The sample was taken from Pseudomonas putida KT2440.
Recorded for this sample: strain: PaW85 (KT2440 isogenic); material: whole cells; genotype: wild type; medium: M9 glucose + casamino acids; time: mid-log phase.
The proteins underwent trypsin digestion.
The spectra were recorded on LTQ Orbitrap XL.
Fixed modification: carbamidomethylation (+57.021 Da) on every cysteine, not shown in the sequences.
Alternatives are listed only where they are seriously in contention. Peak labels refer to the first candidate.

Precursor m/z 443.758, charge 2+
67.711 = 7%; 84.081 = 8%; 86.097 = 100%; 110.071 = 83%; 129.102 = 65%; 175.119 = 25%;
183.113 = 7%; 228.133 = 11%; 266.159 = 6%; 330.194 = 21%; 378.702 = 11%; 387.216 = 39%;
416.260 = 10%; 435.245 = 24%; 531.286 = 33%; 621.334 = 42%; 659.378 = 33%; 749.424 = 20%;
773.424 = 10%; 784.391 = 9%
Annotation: y1+ (175.119), y3+ (416.260), y4+ (531.286), y5+ (659.378), y5++ (330.194), y6+ (773.424), y6++ (387.216), b2+ (228.133), y6-NH3++ (378.702), parent-NH3++ (435.245), K-NH3 immonium (84.081), L/I immonium (86.097)
Candidate sequences:
#1 LNKDQIR (0.45)
#2 LNKLNER (0.45)
#3 INKDQIR (0.10)
Observed mass: 885.501 Da